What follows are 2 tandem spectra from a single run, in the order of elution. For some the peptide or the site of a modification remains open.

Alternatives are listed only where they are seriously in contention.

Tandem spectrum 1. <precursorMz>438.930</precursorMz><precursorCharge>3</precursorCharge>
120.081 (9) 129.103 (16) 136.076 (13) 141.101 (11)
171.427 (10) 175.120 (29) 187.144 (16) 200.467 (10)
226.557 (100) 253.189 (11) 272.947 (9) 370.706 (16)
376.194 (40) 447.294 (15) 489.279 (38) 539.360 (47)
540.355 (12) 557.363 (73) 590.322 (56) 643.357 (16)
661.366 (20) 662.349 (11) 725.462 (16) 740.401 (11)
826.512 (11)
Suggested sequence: [Acetyl]-KILVTGATGTVGR
Estimated confidence: 80%
Also possible: other (20%)
Annotation:
120.081 (9)[?] 129.103 (16)[?] 136.076 (13)[?] 141.101 (11)[?]
171.427 (10)[?] 175.120 (29)[y1] 187.144 (16)[?] 200.467 (10)[?]
226.557 (100)[?] 253.189 (11)[?] 272.947 (9)[?] 370.706 (16)[?]
376.194 (40)[?] 447.294 (15)[?] 489.279 (38)[y5] 539.360 (47)[?]
540.355 (12)[?] 557.363 (73)[?] 590.322 (56)[y6] 643.357 (16)[y7-18]
661.366 (20)[y7] 662.349 (11)[?] 725.462 (16)[b7] 740.401 (11)[?]
826.512 (11)[b8]

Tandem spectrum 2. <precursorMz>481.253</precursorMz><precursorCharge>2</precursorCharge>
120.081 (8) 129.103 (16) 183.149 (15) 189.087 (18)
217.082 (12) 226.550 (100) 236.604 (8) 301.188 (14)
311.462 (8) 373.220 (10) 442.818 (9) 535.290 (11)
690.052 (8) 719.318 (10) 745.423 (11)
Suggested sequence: SEPLSFPGK
Estimated confidence: 70%
Also possible: other (30%)
Annotation:
120.081 (8)[imm(F)] 129.103 (16)[y1-18] 183.149 (15)[?] 189.087 (18)[a2]
217.082 (12)[b2] 226.550 (100)[?] 236.604 (8)[?] 301.188 (14)[y3]
311.462 (8)[?] 373.220 (10)[y7(2+)] 442.818 (9)[?] 535.290 (11)[y5]
690.052 (8)[?] 719.318 (10)[?] 745.423 (11)[y7]

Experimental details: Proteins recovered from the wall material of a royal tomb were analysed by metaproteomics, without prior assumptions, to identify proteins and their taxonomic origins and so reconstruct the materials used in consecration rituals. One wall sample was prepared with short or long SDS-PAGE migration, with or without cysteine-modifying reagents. Experimental condition: material: tomb wall material. Proteins were digested with trypsin. How were the spectra acquired? On Orbitrap Exploris 480, using HCD.